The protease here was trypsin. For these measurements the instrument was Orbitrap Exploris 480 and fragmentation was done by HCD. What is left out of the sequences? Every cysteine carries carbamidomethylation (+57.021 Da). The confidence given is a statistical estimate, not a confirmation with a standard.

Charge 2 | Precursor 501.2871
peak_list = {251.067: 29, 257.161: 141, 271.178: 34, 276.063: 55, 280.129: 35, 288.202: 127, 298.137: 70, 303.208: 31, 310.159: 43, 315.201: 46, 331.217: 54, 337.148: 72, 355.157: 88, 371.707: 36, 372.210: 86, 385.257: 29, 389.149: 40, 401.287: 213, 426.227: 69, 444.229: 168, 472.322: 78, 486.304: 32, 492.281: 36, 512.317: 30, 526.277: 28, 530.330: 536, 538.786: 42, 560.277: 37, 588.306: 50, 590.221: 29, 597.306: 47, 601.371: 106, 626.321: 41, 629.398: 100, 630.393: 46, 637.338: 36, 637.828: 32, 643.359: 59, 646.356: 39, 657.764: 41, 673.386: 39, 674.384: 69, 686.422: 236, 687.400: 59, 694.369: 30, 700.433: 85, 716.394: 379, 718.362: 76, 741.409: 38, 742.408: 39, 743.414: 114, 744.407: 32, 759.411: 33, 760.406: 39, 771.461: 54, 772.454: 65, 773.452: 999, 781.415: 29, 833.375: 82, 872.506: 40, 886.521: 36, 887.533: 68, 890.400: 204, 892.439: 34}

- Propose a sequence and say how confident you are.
  EVSGVELLR
P(correct): 0.99
Competing matches: n/a

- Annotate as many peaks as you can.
  271.178 y2-NH3
288.202 y2
298.137 b3-H2O
315.201 y5++
355.157 b4-H2O
401.287 y3
492.281 parent-H2O++
512.317 y4-H2O
530.330 y4
629.398 y5
686.422 y6
773.452 y7

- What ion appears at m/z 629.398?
  The peak at m/z 629.398 belongs to y5, i.e. the last 5 residues (VELLR), charge 1+.

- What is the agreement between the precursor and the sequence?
  Error +4.3 ppm vs. calculated m/z 501.2849.